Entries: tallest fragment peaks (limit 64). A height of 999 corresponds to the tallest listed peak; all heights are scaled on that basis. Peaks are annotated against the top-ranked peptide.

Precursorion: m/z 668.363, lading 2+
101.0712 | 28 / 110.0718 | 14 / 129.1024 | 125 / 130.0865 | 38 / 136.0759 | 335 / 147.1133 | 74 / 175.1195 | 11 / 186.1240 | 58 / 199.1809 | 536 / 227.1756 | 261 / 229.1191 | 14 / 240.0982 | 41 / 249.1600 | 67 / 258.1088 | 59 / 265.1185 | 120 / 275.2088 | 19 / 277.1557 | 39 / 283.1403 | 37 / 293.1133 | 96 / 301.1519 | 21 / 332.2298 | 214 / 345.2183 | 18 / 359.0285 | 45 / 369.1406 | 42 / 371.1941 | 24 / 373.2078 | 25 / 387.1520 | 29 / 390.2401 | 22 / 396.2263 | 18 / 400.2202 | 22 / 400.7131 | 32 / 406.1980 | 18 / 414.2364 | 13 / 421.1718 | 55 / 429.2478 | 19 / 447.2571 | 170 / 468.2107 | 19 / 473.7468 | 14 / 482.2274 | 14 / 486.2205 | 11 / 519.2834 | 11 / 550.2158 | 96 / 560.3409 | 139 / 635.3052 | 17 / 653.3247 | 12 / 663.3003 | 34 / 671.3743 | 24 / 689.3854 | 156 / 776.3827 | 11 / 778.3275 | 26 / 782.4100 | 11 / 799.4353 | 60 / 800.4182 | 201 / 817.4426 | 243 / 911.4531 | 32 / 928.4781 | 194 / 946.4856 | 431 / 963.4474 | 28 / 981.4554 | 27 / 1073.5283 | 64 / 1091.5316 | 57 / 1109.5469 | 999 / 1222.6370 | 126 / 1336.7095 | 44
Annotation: y(1) 147.1133 | y(2) 275.2088 | y(3) 332.2298 | y(4) 447.2571 | y(5) 560.3409 | y(6) 689.3854 | y(7) 817.4426 | y(8) 946.4856 | y(8)²⁺ 473.7468 | y(9) 1109.5469 | y(10) 1222.6370 | b(2) 227.1756 | b(3) 390.2401 | b(4) 519.2834 | b(6) 776.3827 | y(1)-H2O 129.1024 | y(1)-NH3 130.0865 | y(4)-H2O 429.2478 | y(6)-H2O 671.3743 | y(7)-H2O 799.4353 | y(7)-NH3 800.4182 | y(7)-H2O²⁺ 400.2202 | y(7)-NH3²⁺ 400.7131 | y(8)-H2O 928.4781 | y(9)-H2O 1091.5316 | a(2) 199.1809 | int. GK 186.1240 | int. ID 229.1191 | int. EQ-H2O 240.0982 | int. LY-CO 249.1600 | int. EQ 258.1088 | int. YE-CO 265.1185 | int. LY 277.1557 | int. YE 293.1133 | int. DGK 301.1519 | int. EQE-H2O 369.1406 | int. QEI 371.1941 | int. EQE 387.1520 | int. LYE 406.1980 | int. IDGK 414.2364 | int. YEQ 421.1718 | int. QEID 486.2205 | int. YEQE 550.2158 | Q immonium 101.0712 | Y immonium 136.0759
Possible sequences: {"LLYEQEIDGKK": 0.99}
Modifications: none
Molecular formula: C60H98N14O20
Intensity explained: 92%
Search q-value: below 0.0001
Neutral mass: 1334.711 Da

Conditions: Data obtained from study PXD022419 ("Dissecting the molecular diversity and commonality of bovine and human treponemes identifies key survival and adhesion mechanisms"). Experimental condition: organism: Treponema phagedenis; material: cell pellet. Protein digestion was performed with trypsin. Spectra were acquired on Q Exactive.